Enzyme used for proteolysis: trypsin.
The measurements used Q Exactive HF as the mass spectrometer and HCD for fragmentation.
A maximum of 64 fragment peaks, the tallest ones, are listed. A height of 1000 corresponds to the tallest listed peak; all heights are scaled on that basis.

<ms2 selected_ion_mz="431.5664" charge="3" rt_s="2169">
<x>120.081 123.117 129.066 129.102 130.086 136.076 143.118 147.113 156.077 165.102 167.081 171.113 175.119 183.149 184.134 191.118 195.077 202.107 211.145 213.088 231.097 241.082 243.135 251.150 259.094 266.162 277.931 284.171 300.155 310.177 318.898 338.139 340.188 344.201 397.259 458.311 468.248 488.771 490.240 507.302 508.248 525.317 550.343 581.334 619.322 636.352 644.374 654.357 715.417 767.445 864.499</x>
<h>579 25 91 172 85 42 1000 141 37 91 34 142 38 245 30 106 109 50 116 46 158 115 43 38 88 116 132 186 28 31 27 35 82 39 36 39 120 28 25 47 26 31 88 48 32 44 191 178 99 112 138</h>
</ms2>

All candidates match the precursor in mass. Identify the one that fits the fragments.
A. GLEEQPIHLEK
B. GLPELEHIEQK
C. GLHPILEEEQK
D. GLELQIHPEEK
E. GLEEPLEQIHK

Option E, GLEEPLEQIHK. Looking at matched b and y ions, we get 4 for A, 3 for B, 2 for C, 3 for D and 9 for E.

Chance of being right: 99%
Labelled peaks: 129.102 y(1)-18, 130.086 y(1)-17, 143.118 a(2), 147.113 y(1), 171.113 b(2), 266.162 y(2)-18, 284.171 y(2), 300.155 b(3), 340.188 int EPL, 397.259 y(3), 468.248 int PLEQ, 507.302 y(4)-18, 508.248 b(5)-18, 525.317 y(4), 581.334 int PLEQI, 636.352 y(5)-18, 654.357 y(5), 767.445 y(6), 864.499 y(7)